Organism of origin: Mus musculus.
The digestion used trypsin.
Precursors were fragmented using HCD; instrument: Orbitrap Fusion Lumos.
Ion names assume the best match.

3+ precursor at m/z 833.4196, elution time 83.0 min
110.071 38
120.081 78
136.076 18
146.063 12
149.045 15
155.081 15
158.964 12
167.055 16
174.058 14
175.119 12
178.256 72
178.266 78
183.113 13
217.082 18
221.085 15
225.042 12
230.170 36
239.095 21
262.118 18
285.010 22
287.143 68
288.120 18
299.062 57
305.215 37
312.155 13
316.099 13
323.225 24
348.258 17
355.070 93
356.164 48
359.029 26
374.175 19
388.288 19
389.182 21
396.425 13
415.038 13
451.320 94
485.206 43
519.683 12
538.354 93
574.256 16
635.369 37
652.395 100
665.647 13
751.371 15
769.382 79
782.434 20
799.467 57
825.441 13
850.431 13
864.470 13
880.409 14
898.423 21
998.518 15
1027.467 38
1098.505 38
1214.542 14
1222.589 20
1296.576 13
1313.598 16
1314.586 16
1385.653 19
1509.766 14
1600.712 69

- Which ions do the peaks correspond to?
  y1 +K(tmtpro) 451.320; y2 +S 538.354; y3 +N 652.395; y4 +F 799.467; y15++ 998.518; b1 +(ac)-M 174.058; b2 +L 287.143; b3 +S 374.175; b5 +EA 574.256; b10 1214.542; b11 +V 1313.598; b14 +ATD 1600.712; y3-NH3 635.369; y4-NH3 782.434; y12-NH3++ 825.441; b3-H2O 356.164; b4-H2O 485.206; b11-NH3 1296.576; a1 146.063; internal SE 217.082; internal FN 262.118; internal SEA 288.120; immonium F 120.081; cleaved tag 305.215

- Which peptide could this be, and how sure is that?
  1. (ac)-MLSEAEEPREVATDVFNSK(tmtpro) | 0.99

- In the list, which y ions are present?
  y1, y2, y3, y4 and y15.

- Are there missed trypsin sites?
  1, located after R9.